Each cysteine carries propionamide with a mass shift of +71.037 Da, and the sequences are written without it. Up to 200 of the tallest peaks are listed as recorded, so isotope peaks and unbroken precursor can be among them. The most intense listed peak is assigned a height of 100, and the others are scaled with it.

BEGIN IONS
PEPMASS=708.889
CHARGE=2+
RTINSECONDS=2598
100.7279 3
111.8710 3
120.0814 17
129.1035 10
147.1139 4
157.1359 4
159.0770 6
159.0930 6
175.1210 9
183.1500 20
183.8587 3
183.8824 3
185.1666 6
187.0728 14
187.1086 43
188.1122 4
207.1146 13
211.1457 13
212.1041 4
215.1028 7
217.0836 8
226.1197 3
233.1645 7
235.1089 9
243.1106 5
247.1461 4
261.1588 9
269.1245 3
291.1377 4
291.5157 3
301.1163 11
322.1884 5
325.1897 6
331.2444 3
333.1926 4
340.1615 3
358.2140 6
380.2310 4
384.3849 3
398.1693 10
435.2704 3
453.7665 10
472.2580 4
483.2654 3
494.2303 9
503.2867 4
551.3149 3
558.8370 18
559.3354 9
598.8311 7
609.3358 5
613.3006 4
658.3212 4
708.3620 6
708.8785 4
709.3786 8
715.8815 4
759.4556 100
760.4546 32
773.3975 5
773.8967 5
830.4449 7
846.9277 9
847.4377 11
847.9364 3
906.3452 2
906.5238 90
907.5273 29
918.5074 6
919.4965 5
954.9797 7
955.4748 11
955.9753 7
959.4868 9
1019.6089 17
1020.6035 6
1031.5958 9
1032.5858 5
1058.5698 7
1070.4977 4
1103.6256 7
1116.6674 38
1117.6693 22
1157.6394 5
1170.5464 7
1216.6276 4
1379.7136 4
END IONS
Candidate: GENPIFPNIIFR, secure, 99%
PTMs: none
Molecular formula: C67H101N17O17
Monoisotopic mass: 1415.7561 Da
Share of listed intensity explained: 60%
Bonds covered: 8 of 11
Measured neutral mass: 1415.763 Da
Order not fixed by the main ion series: G1-E2, P7-I9
Fragment ions: 175.1210 y1, 322.1884 y2, 435.2704 y3, 759.4556 y6, 380.2310 y6(2+), 906.5238 y7, 453.7665 y7(2+), 1019.6089 y8, 1116.6674 y9, 558.8370 y9(2+), 187.0728 b2, 301.1163 b3, 398.1693 b4, 658.3212 b6, 494.2303 b5-NH3, 159.0770 a2, 183.1500 internal PI-CO, 211.1457 internal PI, 212.1041 internal NP, 233.1645 internal IF-CO, 261.1588 internal IF, 325.1897 internal NPI, 358.2140 internal PIF, 472.2580 internal NPIF, 120.0814 imm F, 559.3354 y9(2+) isotope, 760.4546 y6 isotope, 907.5273 y7 isotope, 1020.6035 y8 isotope, 1117.6693 y9 isotope

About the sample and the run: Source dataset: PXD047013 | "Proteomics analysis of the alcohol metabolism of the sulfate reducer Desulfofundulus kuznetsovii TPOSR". Species sampled: Desulfofundulus sp. TPOSR. Recorded for this sample: strain: TPOSR (DSM 110707); genome: GCF_011393055.1; material: cells; treatment: lactate (20 mM) as electron donor; time: mid-exponential phase. The proteins underwent trypsin digestion. Recorded with HCD fragmentation (instrument: Orbitrap Exploris 480).